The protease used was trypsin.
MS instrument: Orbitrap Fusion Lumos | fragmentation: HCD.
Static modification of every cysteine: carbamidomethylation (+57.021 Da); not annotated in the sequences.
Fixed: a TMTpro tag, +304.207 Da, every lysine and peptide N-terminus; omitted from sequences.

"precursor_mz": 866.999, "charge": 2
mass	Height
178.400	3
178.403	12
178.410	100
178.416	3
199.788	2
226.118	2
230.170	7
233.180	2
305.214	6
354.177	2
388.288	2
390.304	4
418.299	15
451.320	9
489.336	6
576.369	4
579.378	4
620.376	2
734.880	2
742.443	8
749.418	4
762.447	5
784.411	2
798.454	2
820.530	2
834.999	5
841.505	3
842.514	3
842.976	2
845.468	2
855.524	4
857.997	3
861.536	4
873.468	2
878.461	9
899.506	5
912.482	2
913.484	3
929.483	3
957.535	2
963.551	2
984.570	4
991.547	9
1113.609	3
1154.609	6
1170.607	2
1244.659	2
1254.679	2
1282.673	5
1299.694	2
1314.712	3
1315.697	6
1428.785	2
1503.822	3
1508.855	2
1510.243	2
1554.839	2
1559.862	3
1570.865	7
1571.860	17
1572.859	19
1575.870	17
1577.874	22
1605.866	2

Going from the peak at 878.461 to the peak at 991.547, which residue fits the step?
Between the peaks lies a gap of 113.086, matching leucine or isoleucine (L/I), for which the residue mass is 113.084.

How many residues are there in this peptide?
A total of 9 residues.

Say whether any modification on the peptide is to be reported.
No modifications to list.

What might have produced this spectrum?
{"LAMEEIYQK": "90%"}

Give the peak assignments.
- 305.214: whole tag
- 390.304: a1
- 418.299: b1
- 451.320: y1
- 489.336: b2
- 579.378: y2
- 620.376: b3
- 742.443: y3
- 749.418: b4
- 855.524: y4
- 857.997: parent-18(2+)
- 878.461: b5
- 963.551: a6
- 984.570: y5
- 991.547: b6
- 1113.609: y6
- 1154.609: b7
- 1244.659: y7
- 1254.679: a8
- 1282.673: b8
- 1315.697: y8

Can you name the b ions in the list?
b1, b2, b3, b4, b5, b6, b7 and b8.

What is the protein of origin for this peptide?
Atlastin-2 (ATL2, Q8NHH9), residues 226 to 234.

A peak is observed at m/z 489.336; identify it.
Ion: b2. m/z: 489.336. Corresponds to the first 2 residues (LA), charge 1+.